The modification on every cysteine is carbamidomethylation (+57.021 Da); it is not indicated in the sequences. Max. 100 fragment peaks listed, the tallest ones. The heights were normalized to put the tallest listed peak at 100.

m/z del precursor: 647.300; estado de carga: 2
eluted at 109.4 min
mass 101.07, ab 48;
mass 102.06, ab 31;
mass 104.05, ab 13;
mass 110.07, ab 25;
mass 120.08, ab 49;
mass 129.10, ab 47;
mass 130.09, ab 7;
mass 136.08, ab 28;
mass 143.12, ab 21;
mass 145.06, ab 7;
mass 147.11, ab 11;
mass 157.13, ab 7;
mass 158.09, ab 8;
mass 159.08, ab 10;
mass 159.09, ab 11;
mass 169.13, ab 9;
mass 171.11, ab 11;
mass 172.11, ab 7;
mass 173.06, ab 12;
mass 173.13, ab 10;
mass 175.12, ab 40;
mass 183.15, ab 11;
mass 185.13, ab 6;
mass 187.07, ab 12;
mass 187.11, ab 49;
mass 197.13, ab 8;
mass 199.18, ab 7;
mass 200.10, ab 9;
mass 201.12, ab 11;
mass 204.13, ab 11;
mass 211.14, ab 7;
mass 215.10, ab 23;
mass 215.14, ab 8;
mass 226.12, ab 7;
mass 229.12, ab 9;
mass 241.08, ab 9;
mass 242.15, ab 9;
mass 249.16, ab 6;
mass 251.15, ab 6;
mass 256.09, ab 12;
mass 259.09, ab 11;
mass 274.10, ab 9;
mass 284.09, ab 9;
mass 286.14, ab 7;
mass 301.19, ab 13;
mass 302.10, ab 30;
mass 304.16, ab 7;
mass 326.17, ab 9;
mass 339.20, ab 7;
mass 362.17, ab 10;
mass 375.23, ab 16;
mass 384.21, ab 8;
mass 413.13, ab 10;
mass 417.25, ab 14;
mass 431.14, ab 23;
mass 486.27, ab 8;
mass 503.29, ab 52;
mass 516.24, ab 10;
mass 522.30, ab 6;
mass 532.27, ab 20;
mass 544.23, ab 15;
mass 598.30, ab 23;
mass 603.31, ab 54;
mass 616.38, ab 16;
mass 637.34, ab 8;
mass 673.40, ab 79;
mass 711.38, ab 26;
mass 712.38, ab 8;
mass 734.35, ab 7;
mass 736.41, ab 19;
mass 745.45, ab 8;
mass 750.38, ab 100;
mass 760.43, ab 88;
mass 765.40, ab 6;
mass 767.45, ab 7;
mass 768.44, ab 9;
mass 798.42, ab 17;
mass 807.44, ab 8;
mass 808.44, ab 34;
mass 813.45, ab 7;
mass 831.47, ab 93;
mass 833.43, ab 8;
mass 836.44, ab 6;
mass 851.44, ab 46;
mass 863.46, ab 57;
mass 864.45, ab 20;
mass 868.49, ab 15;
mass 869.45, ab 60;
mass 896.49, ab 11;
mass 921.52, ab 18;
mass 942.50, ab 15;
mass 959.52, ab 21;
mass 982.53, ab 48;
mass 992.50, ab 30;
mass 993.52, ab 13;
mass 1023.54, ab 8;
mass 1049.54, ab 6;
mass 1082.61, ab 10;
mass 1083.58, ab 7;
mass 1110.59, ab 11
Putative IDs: {"DGEELFADIER": "very high, 99%"}
Modifications: none | Elemental formula: C55H84N14O22 | Calculated mass: 1292.5885 Da | Intensity explained: 27% | Backbone bonds with an ion: 9 of 10 | Neutral mass: 1292.585 Da | Stretches of unproven order: D1-G2
Marked peaks: 102.06: imm(E); 120.08: imm(F); 145.06: a2; 158.09: y1-NH3; 173.06: b2; 175.12: y1; 274.10: a3; 284.09: b3-H2O; 302.10: b3; 304.16: y2; 413.13: b4-H2O; 417.25: y3; 431.14: b4; 532.27: y4; 544.23: b5; 603.31: y5; 750.38: y6; 863.46: y7; 992.50: y8
Probable second peptide in the scan: DVFVHISALQASGIQSLR/3 at m/z 647.69, with 215.10: b2; 362.17: b3; 375.23: y3; 503.29: y4; 598.30: b5; 616.38: y5; 673.40: y6; 711.38: b6; 760.43: y7; 798.42: b7; 831.47: y8; 869.45: b8; 959.52: y9; 982.53: b9; 1110.59: b10

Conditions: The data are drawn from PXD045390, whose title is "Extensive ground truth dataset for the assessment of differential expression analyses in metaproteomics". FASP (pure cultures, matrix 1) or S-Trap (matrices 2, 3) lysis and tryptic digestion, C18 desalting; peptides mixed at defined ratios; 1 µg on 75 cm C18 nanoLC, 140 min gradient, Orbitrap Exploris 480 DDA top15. Proteins were digested with trypsin. Spectra were acquired by HCD fragmentation; the instrument was Orbitrap Exploris 480.